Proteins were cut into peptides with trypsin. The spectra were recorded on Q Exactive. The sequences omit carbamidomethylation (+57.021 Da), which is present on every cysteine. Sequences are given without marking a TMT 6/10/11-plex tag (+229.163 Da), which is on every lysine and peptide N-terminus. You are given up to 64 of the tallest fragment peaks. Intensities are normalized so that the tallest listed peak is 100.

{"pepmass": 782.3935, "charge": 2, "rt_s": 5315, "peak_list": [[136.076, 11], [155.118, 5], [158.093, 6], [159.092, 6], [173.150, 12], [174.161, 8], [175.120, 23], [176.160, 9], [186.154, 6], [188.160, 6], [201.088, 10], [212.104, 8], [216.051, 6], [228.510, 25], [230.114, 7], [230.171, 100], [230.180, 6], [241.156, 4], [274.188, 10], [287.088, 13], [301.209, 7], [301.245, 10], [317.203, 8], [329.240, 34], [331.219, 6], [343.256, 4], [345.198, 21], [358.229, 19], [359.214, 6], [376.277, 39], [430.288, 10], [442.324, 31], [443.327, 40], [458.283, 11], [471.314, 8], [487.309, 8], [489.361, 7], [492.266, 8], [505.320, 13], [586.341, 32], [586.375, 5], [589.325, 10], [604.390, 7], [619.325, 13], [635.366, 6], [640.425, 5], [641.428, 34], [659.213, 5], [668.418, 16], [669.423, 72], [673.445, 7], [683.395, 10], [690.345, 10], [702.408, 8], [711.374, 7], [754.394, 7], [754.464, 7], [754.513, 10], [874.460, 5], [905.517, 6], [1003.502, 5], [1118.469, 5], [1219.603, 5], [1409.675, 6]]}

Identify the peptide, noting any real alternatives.
- DIMIGDEASEVR - 0.99

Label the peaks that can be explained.
- 158.093: y1-17
- 175.120: y1
- 230.171: tag ion
- 274.188: y2
- 317.203: a1
- 345.198: b1
- 430.288: a2
- 458.283: b2
- 589.325: b3
- 690.345: y6
- 702.408: b4
- 874.460: b6
- 1003.502: b7
- 1219.603: y11

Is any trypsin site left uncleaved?
Count: 0.